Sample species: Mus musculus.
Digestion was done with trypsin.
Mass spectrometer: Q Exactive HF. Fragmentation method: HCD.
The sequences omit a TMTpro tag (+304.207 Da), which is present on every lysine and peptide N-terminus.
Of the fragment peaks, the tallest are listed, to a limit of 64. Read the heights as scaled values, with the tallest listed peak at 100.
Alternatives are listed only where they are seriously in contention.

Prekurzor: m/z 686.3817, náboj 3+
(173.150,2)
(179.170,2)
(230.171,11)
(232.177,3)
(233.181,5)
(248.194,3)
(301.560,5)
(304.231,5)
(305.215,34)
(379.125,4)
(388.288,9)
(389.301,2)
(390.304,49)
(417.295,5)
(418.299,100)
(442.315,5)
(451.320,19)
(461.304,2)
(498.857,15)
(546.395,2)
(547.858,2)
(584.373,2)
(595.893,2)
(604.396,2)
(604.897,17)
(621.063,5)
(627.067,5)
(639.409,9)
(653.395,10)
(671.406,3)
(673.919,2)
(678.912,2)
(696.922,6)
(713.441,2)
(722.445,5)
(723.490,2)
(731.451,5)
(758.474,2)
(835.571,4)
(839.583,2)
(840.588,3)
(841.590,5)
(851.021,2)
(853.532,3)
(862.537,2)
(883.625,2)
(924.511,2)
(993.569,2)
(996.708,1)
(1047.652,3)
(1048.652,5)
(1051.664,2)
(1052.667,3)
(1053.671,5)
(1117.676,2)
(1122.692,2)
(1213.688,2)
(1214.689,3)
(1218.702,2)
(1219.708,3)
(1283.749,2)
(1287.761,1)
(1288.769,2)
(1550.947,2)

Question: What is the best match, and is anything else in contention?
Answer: IPS[+79.9663]S[+79.9663]PDLKK
Confidence: 99%
Other contenders: n/a

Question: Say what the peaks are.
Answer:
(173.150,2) ?
(179.170,2) ?
(230.171,11) ?
(232.177,3) ?
(233.181,5) ?
(248.194,3) ?
(301.560,5) ?
(304.231,5) ?
(305.215,34) intact tag
(379.125,4) ?
(388.288,9) ?
(389.301,2) ?
(390.304,49) a_1
(417.295,5) ?
(418.299,100) b_1
(442.315,5) y_2++
(451.320,19) y_1
(461.304,2) ?
(498.857,15) y_3++
(546.395,2) LK internal
(547.858,2) y_4-NH3++
(584.373,2) b_3-H3PO4
(595.893,2) y_5-H2O++
(604.396,2) ?
(604.897,17) y_5++
(621.063,5) ?
(627.067,5) ?
(639.409,9) y_6-H3PO4++
(653.395,10) ?
(671.406,3) ?
(673.919,2) ?
(678.912,2) ?
(696.922,6) ?
(713.441,2) ?
(722.445,5) ?
(723.490,2) ?
(731.451,5) ?
(758.474,2) PDLK internal
(835.571,4) ?
(839.583,2) ?
(840.588,3) ?
(841.590,5) ?
(851.021,2) ?
(853.532,3) ?
(862.537,2) ?
(883.625,2) y_2
(924.511,2) ?
(993.569,2) ?
(996.708,1) y_3
(1047.652,3) ?
(1048.652,5) ?
(1051.664,2) ?
(1052.667,3) ?
(1053.671,5) ?
(1117.676,2) ?
(1122.692,2) ?
(1213.688,2) ?
(1214.689,3) ?
(1218.702,2) ?
(1219.708,3) ?
(1283.749,2) ?
(1287.761,1) ?
(1288.769,2) ?
(1550.947,2) ?

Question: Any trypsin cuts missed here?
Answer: Missed cleavages: 1; C-terminal to K8.